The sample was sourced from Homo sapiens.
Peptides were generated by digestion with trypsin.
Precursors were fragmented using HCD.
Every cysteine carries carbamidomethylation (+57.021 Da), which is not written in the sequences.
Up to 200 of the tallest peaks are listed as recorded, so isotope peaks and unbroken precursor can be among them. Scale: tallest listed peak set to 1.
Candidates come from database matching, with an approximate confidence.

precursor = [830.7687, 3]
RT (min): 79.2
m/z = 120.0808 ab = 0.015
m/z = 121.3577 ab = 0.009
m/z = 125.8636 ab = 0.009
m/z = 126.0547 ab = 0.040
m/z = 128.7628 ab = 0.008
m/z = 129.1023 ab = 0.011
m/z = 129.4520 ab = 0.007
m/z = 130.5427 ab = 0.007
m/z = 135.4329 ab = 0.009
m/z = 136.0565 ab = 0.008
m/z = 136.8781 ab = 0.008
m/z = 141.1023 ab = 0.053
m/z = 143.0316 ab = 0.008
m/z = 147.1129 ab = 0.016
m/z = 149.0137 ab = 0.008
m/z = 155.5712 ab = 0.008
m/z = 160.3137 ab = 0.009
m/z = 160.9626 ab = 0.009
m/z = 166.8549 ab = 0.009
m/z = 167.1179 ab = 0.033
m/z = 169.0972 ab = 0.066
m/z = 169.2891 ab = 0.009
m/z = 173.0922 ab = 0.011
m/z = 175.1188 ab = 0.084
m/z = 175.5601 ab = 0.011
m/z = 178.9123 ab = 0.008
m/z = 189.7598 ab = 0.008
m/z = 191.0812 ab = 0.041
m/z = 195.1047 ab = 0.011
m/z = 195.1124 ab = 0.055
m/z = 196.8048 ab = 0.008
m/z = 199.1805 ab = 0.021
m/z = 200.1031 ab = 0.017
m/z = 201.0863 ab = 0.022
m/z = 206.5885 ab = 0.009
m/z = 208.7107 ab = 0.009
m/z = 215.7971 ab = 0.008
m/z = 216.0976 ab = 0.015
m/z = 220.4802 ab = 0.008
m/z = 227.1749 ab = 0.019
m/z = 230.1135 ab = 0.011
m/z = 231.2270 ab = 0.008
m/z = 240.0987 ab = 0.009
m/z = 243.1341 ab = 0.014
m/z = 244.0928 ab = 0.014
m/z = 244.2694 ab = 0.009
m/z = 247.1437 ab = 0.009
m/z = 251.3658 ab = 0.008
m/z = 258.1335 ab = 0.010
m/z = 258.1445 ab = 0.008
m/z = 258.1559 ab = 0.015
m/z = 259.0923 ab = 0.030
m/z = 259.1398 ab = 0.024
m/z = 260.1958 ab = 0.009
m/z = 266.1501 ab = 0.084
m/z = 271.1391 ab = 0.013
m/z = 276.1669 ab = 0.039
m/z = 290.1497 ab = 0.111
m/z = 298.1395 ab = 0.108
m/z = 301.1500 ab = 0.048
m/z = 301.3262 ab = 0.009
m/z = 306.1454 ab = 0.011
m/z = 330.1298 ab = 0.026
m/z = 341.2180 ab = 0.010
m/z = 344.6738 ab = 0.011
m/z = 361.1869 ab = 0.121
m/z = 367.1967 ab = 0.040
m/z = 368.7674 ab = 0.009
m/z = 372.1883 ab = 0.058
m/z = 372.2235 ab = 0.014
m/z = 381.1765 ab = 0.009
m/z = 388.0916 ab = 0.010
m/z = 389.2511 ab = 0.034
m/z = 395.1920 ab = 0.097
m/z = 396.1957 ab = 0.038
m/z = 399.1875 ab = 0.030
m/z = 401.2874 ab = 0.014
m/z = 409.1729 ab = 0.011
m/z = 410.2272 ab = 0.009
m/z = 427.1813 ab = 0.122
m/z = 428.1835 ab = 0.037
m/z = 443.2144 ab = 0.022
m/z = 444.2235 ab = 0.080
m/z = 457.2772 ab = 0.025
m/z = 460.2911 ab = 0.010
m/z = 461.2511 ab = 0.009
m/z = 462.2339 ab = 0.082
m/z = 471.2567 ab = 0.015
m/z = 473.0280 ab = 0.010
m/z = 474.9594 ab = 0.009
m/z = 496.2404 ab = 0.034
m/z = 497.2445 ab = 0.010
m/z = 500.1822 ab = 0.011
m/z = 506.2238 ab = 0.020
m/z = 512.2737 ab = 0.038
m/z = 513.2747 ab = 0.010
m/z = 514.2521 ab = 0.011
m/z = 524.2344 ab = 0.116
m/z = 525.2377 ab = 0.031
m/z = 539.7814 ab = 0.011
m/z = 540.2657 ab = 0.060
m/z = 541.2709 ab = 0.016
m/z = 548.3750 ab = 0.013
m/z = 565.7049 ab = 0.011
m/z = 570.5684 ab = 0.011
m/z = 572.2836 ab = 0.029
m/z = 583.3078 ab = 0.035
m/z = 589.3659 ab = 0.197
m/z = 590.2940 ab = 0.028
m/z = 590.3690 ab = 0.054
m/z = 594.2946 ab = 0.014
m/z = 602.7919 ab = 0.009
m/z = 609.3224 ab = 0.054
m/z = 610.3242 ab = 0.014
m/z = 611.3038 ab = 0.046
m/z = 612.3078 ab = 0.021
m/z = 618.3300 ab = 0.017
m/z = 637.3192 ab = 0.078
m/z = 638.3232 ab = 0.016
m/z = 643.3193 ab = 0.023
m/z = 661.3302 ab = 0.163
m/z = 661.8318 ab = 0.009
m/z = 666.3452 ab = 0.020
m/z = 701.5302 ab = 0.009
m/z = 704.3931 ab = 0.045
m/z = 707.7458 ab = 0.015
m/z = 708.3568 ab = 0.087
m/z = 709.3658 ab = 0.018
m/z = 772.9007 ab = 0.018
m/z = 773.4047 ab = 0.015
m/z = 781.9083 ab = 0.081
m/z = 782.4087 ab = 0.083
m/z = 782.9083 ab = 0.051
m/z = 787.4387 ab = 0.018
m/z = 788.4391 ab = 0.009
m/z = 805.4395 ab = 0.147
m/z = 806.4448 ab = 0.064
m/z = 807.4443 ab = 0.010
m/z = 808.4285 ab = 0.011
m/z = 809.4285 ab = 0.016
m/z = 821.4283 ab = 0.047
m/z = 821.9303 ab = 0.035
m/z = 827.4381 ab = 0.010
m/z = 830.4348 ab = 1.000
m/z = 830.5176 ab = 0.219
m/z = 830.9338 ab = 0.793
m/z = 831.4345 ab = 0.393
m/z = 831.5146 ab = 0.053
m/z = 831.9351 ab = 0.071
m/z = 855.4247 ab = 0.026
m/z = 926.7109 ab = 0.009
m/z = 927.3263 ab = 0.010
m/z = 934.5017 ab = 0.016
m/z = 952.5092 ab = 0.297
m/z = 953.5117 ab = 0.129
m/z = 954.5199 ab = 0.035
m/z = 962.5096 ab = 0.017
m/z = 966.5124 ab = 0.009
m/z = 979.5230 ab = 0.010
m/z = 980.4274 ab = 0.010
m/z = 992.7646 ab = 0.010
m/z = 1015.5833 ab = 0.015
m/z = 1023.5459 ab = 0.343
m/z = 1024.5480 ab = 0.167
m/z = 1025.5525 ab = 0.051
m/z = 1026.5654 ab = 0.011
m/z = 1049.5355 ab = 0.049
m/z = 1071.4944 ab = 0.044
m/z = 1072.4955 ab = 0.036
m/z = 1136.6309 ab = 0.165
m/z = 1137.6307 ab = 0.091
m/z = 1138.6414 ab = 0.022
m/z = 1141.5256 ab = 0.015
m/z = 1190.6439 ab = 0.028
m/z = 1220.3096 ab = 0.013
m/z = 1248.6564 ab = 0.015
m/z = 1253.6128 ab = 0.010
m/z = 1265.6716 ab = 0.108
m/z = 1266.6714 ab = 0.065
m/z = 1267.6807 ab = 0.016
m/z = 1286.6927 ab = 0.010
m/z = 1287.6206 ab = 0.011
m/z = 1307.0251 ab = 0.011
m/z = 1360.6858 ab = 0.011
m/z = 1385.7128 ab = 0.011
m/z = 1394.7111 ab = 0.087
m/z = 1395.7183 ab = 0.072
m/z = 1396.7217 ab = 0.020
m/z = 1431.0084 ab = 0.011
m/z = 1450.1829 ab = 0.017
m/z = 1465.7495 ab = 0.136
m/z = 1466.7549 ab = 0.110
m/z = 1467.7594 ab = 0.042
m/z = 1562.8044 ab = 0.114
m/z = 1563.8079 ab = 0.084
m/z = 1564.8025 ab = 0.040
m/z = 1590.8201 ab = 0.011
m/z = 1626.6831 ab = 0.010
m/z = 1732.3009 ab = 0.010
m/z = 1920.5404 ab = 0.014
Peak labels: y9 = 1023.55, y8 = 952.51, y5 = 589.37, y9 13C = 1024.55, y10 = 1136.63, b6 = 661.33, y7 = 805.44, y13 = 1465.75, y8 13C = 953.51, int. PAEE = 427.18, b3 = 361.19, int. PPAEE = 524.23, y14 = 1562.80, b2 = 290.15, y13 13C = 1466.75, int. PAE = 298.14, y11 = 1265.67, int. PPAE = 395.19, y10 13C = 1137.63, y12 = 1394.71, int. PPA = 266.15, y1 = 175.12, y14 13C = 1563.81, y14²⁺ 13C = 782.41, b4 = 462.23, y14²⁺ = 781.91, b4-H2O = 444.22, int. PPAEEL = 637.32, y12 13C = 1395.72, int. PA = 169.10, y11 13C = 1266.67, y7 13C = 806.44, int. PAEEL = 540.27, int. ATQA = 372.19, int. PP = 195.11, y5 13C = 590.37, int. PA-CO = 141.10, y14²⁺ 13C2 = 782.91, y9 13C2 = 1025.55, int. ATQ = 301.15, y15-H2O²⁺ = 821.43, int. PAEELA = 611.30, y6 = 704.39, y13 13C2 = 1467.76, b1 = 191.08, y14 13C2 = 1564.80, y2 = 276.17, int. PPAE 13C = 396.20, y9²⁺ = 512.27, int. PAEE 13C = 428.18, y15-H2O²⁺ 13C = 821.93, y8 13C2 = 954.52, y3 = 389.25, int. PP-CO = 167.12, int. PPAEE 13C = 525.24, int. EE = 259.09, b5-H2O = 572.28, b5 = 590.29, int. AEE = 330.13, y2-NH3 = 259.14, b6-H2O = 643.32, y10 13C2 = 1138.64, int. AE = 201.09, int. AEEL = 443.21, int. PAEELA 13C = 612.31, int. LI-CO = 199.18, y12 13C2 = 1396.72, int. LI = 227.17, y14-H2O²⁺ = 772.90, int. QA = 200.10, y8-H2O = 934.50, y11 13C2 = 1267.68, int. PAEEL 13C = 541.27, int. PPAEEL 13C = 638.32, y14-H2O²⁺ 13C = 773.40, imm(F) = 120.08, y2-H2O = 258.16, y11-NH3 = 1248.66, int. EL = 243.13, y3-NH3 = 372.22, int. QAA = 271.14, int. AT = 173.09, int. TQ = 230.11, y7 13C2 = 807.44
Suggested sequence: [Carbamyl]-FVATQAAVPPAEELAFTDSLITR
Posterior probability: 0.99
Monoisotopic mass: 2489.2802 Da | Matched intensity: 57% | Bond coverage: 19 of 22 | Protein match: Geranylgeranyl transferase type-2 subunit alpha (RABGGTA, Q92696) | Protein positions: 151-173 | Organism: Homo sapiens | Observed mass: 2489.284 Da | Residues the ladder does not order: A7-P9, S19-L20